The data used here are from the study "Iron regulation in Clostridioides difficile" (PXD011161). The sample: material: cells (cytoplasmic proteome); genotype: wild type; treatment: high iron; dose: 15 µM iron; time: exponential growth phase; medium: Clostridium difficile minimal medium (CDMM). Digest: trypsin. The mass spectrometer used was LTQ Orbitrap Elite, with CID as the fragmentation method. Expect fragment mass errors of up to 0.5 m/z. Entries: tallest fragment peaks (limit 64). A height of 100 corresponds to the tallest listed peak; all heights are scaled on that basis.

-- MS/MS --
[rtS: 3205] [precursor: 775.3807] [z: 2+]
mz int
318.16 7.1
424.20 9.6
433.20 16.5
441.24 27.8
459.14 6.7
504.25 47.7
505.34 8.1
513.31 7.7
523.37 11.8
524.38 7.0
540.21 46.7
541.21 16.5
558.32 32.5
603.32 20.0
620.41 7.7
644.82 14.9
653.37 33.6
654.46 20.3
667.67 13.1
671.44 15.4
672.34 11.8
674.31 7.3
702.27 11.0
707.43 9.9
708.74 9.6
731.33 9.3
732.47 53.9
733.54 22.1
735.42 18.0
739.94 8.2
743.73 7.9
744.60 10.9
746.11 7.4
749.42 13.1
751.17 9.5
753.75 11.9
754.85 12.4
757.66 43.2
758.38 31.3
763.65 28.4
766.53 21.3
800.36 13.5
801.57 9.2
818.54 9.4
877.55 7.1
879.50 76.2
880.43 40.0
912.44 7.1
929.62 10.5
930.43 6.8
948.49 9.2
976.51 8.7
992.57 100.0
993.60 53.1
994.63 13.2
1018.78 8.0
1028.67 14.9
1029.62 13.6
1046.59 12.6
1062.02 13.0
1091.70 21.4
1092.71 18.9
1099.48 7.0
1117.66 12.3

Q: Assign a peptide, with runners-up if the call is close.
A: ESNQVLFEVADNGK
Match confidence: secure

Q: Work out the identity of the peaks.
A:
y3: 318.16
y4: 433.20
b4-H2O: 441.24
b4: 459.14
y5: 504.25
y5 isotope: 505.34
b5-H2O: 540.21
b5: 558.32
y6: 603.32
b6-H2O: 653.37
y12^2+: 667.67
b6: 671.44
y7: 732.47
y7 isotope: 733.54
prec-H2O^2+: 766.53
b7-H2O: 800.36
b7: 818.54
y8: 879.50
y8 isotope: 880.43
b8-H2O: 929.62
y9: 992.57
y9 isotope: 993.60
b9-H2O: 1028.67
b9: 1046.59
y10: 1091.70
b10-H2O: 1099.48
b10: 1117.66

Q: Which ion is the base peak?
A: m/z 992.57 is assigned as y9, that is, the last 9 residues (LFEVADNGK), charge 1+.